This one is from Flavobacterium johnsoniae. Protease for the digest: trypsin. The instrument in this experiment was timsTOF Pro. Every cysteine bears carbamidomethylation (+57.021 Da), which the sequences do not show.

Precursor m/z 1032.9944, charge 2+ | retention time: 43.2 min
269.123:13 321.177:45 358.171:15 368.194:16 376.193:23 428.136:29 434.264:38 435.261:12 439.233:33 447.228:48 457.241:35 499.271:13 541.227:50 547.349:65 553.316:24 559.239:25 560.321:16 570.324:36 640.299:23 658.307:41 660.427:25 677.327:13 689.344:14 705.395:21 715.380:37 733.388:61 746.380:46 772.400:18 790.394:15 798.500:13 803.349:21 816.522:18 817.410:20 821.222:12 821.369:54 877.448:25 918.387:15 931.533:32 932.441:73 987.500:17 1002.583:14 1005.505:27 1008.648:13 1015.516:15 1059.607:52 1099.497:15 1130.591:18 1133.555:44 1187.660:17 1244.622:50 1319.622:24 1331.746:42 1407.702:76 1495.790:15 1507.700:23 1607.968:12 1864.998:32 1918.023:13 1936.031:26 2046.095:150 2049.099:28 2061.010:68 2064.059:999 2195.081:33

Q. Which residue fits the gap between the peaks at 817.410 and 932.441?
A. The gap equals 115.031 and corresponds to aspartate (D), which has a residue mass of 115.027.

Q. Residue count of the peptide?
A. Residue count: 20.

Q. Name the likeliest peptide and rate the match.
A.
- DGN[+0.9840]GTIVYNVVDAGEIASNR - 90%

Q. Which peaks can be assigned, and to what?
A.
- 376.193: y3
- 447.228: y4
- 560.321: y5
- 689.344: y6
- 746.380: y7
- 817.410: y8
- 932.441: y9
- 1130.591: y11
- 1244.622: y12
- 1407.702: y13
- 559.239: b6
- 658.307: b7
- 821.369: b8
- 1133.555: b11
- 1319.622: b13
- 428.136: b5-H2O
- 541.227: b6-H2O
- 640.299: b7-H2O
- 803.349: b8-H2O
- 918.387: b9-NH3

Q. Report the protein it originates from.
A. Outer membrane protein beta-barrel domain-containing protein (SAMN05444388_101630, A0A1M6QHY4), residues 104 to 123.

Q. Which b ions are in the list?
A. b6, b7, b8, b11 and b13.